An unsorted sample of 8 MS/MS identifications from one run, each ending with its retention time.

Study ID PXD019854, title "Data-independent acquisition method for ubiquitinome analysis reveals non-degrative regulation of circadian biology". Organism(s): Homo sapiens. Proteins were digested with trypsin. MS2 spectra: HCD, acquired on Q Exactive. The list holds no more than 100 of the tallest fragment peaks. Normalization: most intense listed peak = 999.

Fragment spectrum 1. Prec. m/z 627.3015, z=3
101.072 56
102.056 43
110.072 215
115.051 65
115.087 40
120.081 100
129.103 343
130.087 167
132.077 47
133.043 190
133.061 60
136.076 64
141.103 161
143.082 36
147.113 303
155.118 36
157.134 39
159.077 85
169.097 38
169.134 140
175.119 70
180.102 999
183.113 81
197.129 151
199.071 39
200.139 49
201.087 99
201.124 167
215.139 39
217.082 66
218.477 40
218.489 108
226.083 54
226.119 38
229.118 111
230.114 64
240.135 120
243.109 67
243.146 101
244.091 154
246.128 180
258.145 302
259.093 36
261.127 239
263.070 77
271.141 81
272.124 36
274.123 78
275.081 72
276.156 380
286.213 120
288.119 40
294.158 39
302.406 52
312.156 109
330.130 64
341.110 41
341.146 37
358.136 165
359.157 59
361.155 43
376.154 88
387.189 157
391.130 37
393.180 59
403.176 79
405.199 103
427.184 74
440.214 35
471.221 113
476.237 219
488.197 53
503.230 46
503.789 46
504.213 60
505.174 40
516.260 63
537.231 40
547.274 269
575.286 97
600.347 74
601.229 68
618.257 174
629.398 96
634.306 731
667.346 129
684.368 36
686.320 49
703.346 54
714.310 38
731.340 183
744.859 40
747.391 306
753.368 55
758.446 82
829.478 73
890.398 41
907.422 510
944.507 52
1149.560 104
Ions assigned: {"y1 +K": 147.113, "y2 +E": 276.156, "y3 +E": 405.199, "y4 +A": 476.237, "y5 +A": 547.274, "y6 +S": 634.306, "y7 +L": 747.391, "y8 +C(+57.02)": 907.422, "y9 +K(+114.04)": 1149.560, "y9(2+)": 575.286, "b2 +LM(+15.99)": 261.127, "b3 +D": 376.154, "b4 +Q": 504.213, "b5 +N": 618.257, "b6 +L": 731.340, "y1-H2O": 129.103, "y1-NH3": 130.087, "y2-H2O": 258.145, "y3-H2O": 387.189, "y8-NH3": 890.398, "b2-CH4SO": 197.129, "b3-CH4SO": 312.156, "b4-CH4SO": 440.214, "b5-NH3": 601.229, "b6-CH4SO": 667.346, "b6-NH3": 714.310, "a6": 703.346, "int AA-CO": 115.087, "int AA": 143.082, "int SA": 159.077, "int LS-H2O": 183.113, "int AE": 201.087, "int LS": 201.124, "int SAA": 230.114, "int QN": 243.109, "int C(+57.02)L-CO": 246.128, "int EE": 259.093, "int M(+15.99)D": 263.070, "int AAE": 272.124, "int C(+57.02)L": 274.123, "int AEE": 330.130, "int DQN": 358.136, "int SAAE": 359.157, "int C(+57.02)LS": 361.155, "int M(+15.99)DQ": 391.130, "int K(+114.04)C(+57.02)": 403.176, "int DQNL": 471.221, "int M(+15.99)DQN": 505.174, "int LK(+114.04)C(+57.02)": 516.260, "Imm-Q": 101.072, "Imm-E": 102.056, "Imm-C(cam)": 133.043}
Peptide: LM(+15.99)DQNLK(+114.04)C(+57.02)LSAAEEK
Match confidence: 0.99
Elution time: 44.3 minutes

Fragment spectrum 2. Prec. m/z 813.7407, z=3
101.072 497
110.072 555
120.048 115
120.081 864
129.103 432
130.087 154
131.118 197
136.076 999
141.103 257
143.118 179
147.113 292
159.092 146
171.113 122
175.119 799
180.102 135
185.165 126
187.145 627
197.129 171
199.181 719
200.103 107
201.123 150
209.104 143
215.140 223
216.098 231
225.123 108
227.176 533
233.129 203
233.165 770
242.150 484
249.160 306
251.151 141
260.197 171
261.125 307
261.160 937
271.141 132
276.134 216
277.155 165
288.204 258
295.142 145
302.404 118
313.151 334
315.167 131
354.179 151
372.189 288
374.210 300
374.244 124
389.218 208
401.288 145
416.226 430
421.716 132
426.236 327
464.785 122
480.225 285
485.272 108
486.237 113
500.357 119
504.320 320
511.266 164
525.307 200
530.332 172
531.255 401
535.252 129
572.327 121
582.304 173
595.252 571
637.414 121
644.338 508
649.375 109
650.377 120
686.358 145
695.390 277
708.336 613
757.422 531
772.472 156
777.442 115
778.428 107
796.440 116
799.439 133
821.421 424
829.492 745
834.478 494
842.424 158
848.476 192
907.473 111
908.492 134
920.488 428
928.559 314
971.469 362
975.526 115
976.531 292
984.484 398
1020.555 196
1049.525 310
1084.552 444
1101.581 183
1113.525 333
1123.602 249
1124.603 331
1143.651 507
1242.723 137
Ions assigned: {"y1 +R": 175.119, "y4 +M(+15.99)AS": 480.225, "y5 +D": 595.252, "y6 +I": 708.336, "y7 +L": 821.421, "y8 +Y": 984.484, "y9 +E": 1113.525, "b2 +YP": 261.125, "b3 +L": 374.210, "b4 +H": 511.266, "b5 +A": 582.304, "b6 +I": 695.390, "b7 +M(+15.99)": 842.424, "b7(2+)": 421.716, "b8 +E": 971.469, "b8(2+)": 486.237, "b9 +I": 1084.552, "y4-CH4SO": 416.226, "y5-CH4SO": 531.255, "y6-CH4SO": 644.338, "y7-CH4SO": 757.422, "y8-CH4SO": 920.488, "y9-CH4SO": 1049.525, "b7-CH4SO": 778.428, "b8-CH4SO": 907.473, "b9-CH4SO": 1020.555, "a2": 233.129, "int EIK(+114.04)": 485.272, "int K(+114.04)EY": 535.252, "Imm-H": 110.072, "Imm-Y": 136.076}
Peptide: YPLHAIM(+15.99)EIK(+114.04)EYLIDM(+15.99)ASR
Match confidence: 0.99
Elution time: 91.3 minutes

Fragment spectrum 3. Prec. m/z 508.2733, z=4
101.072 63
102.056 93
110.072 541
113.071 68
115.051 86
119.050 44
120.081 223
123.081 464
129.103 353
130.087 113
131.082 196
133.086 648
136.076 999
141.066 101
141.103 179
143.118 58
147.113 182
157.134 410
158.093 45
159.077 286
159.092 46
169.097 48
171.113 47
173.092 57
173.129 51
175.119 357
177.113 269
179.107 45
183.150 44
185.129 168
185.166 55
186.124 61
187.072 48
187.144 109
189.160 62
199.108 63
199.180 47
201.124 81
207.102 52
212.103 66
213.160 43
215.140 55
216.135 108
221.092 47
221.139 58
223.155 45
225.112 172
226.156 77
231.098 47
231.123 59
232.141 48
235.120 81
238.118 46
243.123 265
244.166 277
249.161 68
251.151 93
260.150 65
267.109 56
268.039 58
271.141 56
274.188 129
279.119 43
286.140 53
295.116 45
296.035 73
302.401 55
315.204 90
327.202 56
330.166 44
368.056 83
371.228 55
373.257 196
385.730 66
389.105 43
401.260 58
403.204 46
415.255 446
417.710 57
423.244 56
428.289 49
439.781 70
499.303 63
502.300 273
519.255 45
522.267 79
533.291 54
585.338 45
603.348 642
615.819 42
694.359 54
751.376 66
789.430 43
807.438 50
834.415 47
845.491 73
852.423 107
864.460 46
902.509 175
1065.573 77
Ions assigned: {"y1 +R": 175.119, "y2 +V": 274.188, "y3 +V": 373.257, "y4 +E": 502.300, "y5 +T": 603.348, "y6 +K(+114.04)": 845.491, "y6(2+)": 423.244, "y7 +G": 902.509, "y8 +Y": 1065.573, "y8(2+)": 533.291, "b2 +TG": 159.077, "b9": 852.423, "y1-NH3": 158.093, "y5-H2O": 585.338, "b2-H2O": 141.066, "b9-H2O": 834.415, "b9-H2O(2+)": 417.710, "a2": 131.082, "int TEV": 330.166, "Imm-E": 102.056, "Imm-H": 110.072, "Imm-Y": 136.076}
Peptide: TGTALHEAALYGK(+114.04)TEVVR
Match confidence: 0.99
Elution time: 50.9 minutes

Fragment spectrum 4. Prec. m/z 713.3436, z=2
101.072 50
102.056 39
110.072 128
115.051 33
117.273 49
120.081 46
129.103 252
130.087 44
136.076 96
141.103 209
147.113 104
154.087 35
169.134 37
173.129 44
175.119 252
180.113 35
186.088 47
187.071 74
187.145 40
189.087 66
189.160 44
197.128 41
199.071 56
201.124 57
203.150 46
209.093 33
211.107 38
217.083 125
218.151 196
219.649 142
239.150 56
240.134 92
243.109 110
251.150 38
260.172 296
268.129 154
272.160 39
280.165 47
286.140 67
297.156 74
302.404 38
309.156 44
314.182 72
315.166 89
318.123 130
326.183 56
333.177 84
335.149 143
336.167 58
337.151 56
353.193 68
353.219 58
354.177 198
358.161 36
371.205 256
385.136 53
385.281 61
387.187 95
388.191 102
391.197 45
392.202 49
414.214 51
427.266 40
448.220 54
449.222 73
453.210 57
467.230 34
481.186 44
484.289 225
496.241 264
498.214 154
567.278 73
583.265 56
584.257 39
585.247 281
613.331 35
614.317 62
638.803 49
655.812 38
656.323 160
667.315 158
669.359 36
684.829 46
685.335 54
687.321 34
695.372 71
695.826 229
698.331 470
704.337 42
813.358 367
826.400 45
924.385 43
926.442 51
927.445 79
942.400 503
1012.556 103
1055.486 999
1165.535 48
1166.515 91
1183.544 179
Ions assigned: {"y1 +R": 175.119, "y2 +C(+57.02)": 335.149, "y3 +Y": 498.214, "y4 +S": 585.247, "y5 +L": 698.331, "y6 +D": 813.358, "y7 +E": 942.400, "y8 +L": 1055.486, "y9 +Q": 1183.544, "b2 +K(+114.04)Q": 371.205, "b3 +L": 484.289, "b4 +E": 613.331, "y2-NH3": 318.123, "y3-NH3": 481.186, "y7-H2O": 924.385, "y9-H2O": 1165.535, "y9-NH3": 1166.515, "y9-H2O(2+)": 583.265, "b2-H2O": 353.193, "b2-NH3": 354.177, "parent-H2O(2+)": 704.337, "int LS-CO": 173.129, "int LS": 201.124, "int LED": 358.161, "Imm-Q": 101.072, "Imm-E": 102.056, "Imm-Y": 136.076}
Peptide: K(+114.04)QLEDLSYC(+57.02)R
Match confidence: 0.99
Elution time: 35.8 minutes

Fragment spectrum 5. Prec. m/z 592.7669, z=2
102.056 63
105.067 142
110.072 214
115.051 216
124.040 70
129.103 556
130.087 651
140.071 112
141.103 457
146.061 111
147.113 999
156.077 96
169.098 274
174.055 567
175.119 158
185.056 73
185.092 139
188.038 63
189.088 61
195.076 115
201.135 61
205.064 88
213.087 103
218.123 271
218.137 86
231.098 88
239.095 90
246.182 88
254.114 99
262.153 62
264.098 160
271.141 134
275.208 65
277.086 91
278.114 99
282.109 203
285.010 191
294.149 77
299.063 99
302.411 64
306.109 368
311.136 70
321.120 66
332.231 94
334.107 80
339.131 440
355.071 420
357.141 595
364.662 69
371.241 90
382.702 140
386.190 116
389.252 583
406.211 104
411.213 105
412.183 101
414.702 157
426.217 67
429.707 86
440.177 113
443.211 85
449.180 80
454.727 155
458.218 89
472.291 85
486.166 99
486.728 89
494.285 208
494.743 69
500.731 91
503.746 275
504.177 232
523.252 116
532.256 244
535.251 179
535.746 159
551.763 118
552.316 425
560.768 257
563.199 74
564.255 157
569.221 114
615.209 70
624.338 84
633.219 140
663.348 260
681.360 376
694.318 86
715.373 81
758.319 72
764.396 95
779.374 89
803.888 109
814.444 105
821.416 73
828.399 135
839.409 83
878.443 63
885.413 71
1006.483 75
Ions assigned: {"y1 +K": 147.113, "y2 +K(+114.04)": 389.252, "y3 +Y": 552.316, "y4 +E": 681.360, "y5 +M(+15.99)": 828.399, "y5(2+)": 414.702, "y6 +G": 885.413, "y6(2+)": 443.211, "y7(2+) +S": 486.728, "b2 +(-17.03)-QT": 213.087, "b4 +SG": 357.141, "b5 +M(+15.99)": 504.177, "b6 +E": 633.219, "y1-H2O": 129.103, "y1-NH3": 130.087, "y2-H2O": 371.241, "y4-H2O": 663.348, "y5-CH4SO": 764.396, "y5-CH4SO(2+)": 382.702, "y6-CH4SO": 821.416, "y6-CH4SO(2+)": 411.213, "y7-CH4SO(2+)": 454.727, "b2-H2O": 195.076, "b3-H2O": 282.109, "b4-H2O": 339.131, "b5-CH4SO": 440.177, "b5-H2O": 486.166, "b6-CH4SO": 569.221, "b6-H2O": 615.209, "a2": 185.092, "parent-CH4SO(2+)": 560.768, "int GM(+15.99)E": 334.107, "int EYK(+114.04)": 535.251, "Imm-E": 102.056}
Peptide: (-17.03)-QTSGM(+15.99)EYK(+114.04)K
Match confidence: 0.99
Elution time: 15.2 minutes

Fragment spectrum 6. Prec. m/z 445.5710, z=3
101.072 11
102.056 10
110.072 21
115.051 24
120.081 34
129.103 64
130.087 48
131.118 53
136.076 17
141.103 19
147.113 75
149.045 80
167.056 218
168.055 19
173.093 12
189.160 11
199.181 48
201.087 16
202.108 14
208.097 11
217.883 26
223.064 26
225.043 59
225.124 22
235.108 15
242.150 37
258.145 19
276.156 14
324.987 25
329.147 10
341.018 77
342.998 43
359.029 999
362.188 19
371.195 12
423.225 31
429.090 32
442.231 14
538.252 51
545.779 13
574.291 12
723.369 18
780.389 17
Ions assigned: {"y1 +K": 147.113, "y2 +E": 276.156, "y3 +F": 423.225, "y4 +D": 538.252, "y5 +K(+114.04)": 780.389, "b2 +LQ": 242.150, "b3 +E": 371.195, "b4 +A": 442.231, "y1-H2O": 129.103, "y1-NH3": 130.087, "y2-H2O": 258.145, "b2-NH3": 225.124, "Imm-Q": 101.072, "Imm-E": 102.056, "Imm-F": 120.081}
Peptide: LQEALK(+114.04)DFEK
Match confidence: 0.99
Elution time: 45.1 minutes

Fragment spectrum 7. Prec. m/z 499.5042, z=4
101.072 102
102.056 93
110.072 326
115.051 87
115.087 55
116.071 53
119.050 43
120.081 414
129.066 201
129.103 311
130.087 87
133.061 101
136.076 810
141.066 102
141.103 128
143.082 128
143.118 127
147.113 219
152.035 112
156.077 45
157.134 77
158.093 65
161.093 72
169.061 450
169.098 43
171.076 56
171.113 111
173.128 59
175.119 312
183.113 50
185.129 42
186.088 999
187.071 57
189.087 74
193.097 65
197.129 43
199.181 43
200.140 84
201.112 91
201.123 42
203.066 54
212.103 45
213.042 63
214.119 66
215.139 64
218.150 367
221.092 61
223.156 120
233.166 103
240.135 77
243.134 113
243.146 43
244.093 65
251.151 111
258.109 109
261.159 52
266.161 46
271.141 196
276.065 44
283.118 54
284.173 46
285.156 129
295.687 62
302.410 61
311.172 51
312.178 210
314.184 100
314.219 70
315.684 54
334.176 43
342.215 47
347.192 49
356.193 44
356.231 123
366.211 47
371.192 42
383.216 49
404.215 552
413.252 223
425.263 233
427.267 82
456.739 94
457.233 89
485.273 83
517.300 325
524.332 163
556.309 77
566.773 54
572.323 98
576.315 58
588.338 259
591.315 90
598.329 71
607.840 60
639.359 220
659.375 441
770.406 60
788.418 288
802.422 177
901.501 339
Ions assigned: {"y1 +R": 175.119, "y2 +H": 312.178, "y3 +L": 425.263, "y4 +V": 524.332, "y5 +D": 639.359, "y6 +Y": 802.422, "y9(2+) +SDQ": 566.773, "b2 +YG": 221.092, "b3 +I": 334.176, "b4 +K(+114.04)": 576.315, "y1-NH3": 158.093, "y7-H2O(2+)": 456.739, "y7-NH3(2+)": 457.233, "a2": 193.097, "int GIK(+114.04)": 413.252, "Imm-Q": 101.072, "Imm-H": 110.072, "Imm-Y": 136.076}
Peptide: YGIK(+114.04)VSTSDQYDVLHR
Match confidence: 0.99
Elution time: 57.7 minutes

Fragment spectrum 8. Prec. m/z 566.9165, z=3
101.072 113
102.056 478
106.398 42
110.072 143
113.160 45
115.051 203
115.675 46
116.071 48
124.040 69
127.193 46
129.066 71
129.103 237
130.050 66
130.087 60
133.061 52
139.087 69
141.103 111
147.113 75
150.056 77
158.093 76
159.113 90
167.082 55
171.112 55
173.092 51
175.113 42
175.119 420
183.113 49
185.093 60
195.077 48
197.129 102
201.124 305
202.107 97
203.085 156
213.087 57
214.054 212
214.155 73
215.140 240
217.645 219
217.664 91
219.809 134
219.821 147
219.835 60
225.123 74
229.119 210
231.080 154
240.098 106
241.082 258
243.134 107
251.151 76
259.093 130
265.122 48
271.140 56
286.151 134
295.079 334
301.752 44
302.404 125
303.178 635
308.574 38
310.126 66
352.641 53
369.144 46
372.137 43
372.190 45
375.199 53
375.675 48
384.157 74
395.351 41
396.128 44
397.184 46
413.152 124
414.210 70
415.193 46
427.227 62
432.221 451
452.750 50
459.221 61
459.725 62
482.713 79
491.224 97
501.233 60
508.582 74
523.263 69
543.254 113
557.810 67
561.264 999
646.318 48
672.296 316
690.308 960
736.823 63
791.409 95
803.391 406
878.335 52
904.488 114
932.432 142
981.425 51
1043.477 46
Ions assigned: {"y1 +R": 175.119, "y2 +Q": 303.178, "y3 +E": 432.221, "y4 +E": 561.264, "y5 +E": 690.308, "y6 +L": 803.391, "y7 +E": 932.432, "b2 +M(+15.99)M(+15.99)": 295.079, "b3 +T": 396.128, "b5(2+) +K(+114.04)E": 384.157, "y1-NH3": 158.093, "y2-NH3": 286.151, "y3-H2O": 414.210, "y3-NH3": 415.193, "y4-H2O": 543.254, "y5-H2O": 672.296, "b2-CH4SO": 231.080, "b6-H2O": 878.335, "int EL-CO": 215.140, "int EL-H2O": 225.123, "int EE-H2O": 241.082, "int EL": 243.134, "int EE": 259.093, "int K(+114.04)E": 372.190, "int K(+114.04)EE": 501.233, "Imm-Q": 101.072, "Imm-E": 102.056}
Peptide: M(+15.99)M(+15.99)TK(+114.04)EELEEEQR
Match confidence: 0.99
Elution time: 20.1 minutes